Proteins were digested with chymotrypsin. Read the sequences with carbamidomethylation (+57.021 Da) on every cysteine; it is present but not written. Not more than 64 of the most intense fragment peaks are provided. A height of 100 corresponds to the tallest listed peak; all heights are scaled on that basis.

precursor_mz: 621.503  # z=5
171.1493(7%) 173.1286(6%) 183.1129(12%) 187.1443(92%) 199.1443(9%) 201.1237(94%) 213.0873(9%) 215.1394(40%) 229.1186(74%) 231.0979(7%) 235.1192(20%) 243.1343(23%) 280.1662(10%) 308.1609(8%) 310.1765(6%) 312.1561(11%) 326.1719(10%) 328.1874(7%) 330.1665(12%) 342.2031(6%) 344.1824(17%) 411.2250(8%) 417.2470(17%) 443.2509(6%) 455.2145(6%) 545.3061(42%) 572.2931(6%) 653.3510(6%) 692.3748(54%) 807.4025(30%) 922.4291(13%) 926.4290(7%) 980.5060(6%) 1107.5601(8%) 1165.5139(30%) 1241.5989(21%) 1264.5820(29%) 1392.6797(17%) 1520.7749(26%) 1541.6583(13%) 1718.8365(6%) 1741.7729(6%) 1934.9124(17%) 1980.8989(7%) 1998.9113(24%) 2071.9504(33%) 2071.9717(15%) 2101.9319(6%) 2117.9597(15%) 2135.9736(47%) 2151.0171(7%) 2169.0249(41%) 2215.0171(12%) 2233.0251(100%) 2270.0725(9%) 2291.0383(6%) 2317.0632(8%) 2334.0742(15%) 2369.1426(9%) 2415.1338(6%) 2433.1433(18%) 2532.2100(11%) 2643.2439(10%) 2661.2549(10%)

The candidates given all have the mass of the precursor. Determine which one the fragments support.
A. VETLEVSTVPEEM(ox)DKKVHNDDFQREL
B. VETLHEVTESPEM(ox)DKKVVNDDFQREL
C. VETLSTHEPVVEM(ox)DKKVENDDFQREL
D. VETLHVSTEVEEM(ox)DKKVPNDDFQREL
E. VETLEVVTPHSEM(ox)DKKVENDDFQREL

Answer E: VETLEVVTPHSEM(ox)DKKVENDDFQREL. Matching b and y ions: 12 for A, 10 for B, 13 for C, 9 for D and 20 for E.

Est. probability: 0.99
Fragment ions:
y3: 417.2470
y4: 545.3061
y5: 692.3748
y6: 807.4025
y7: 922.4291
y9: 1165.5139
y10: 1264.5820
y11: 1392.6797
y12: 1520.7749
y16: 1998.9113
y17: 2135.9736
y18: 2233.0251
y19: 2334.0742
y20: 2433.1433
y21: 2532.2100
y22: 2661.2549
b2: 229.1186
b3: 330.1665
b4: 443.2509
b5: 572.2931
y2-H2O: 243.1343
y14-CH4SO: 1718.8365
y16-CH4SO: 1934.9124
y16-H2O: 1980.8989
y17-CH4SO: 2071.9717
y17-H2O: 2117.9597
y18-CH4SO: 2169.0249
y18-H2O: 2215.0171
y19-CH4SO: 2270.0725
y19-NH3: 2317.0632
y20-CH4SO: 2369.1426
y20-H2O: 2415.1338
y22-H2O: 2643.2439
b3-H2O: 312.1561
b6-H2O: 653.3510
a2: 201.1237
int. VV-CO: 171.1493
int. TL-CO: 187.1443
int. VV: 199.1443
int. ET-H2O: 213.0873
int. TL: 215.1394
int. ET: 231.0979
int. PH: 235.1192
int. EVV-H2O: 310.1765
int. ETL-H2O: 326.1719
int. EVV: 328.1874
int. LEV: 342.2031
int. ETL: 344.1824